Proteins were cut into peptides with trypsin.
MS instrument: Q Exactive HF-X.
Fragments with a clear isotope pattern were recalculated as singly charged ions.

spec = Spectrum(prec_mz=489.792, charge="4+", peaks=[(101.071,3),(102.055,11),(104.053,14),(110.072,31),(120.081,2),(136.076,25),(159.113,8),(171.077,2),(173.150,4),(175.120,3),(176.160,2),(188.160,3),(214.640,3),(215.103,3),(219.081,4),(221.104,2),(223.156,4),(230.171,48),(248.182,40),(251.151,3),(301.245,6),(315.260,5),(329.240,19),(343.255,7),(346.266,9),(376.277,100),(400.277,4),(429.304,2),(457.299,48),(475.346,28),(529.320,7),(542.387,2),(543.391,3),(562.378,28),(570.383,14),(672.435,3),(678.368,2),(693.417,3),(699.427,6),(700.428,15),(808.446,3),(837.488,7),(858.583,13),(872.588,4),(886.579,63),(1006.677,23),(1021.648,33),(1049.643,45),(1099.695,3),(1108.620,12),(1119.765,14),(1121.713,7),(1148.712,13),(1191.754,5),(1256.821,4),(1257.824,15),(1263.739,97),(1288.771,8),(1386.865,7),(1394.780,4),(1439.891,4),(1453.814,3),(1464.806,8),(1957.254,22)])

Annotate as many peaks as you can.
y1 at 376.277 | y2 at 475.346 | y3 at 562.378 | y4 at 693.417 | y5 at 808.446 | b1 at 343.255 | b2 at 400.277 | b3 at 529.320 | b4 at 886.579 | b5 at 1049.643 | b6 at 1148.712 | b7 at 1263.739 | b8 at 1394.780 | a1 at 315.260 | a4 at 858.583 | a5 at 1021.648 | VD internal at 215.103 | MS internal at 219.081 | immonium E at 102.055 | immonium M at 104.053 | immonium Y at 136.076 | whole tag at 230.171

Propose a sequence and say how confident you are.
(tmt)-IGEK(tmt)YVDMSVK(tmt)
ID confidence: 99%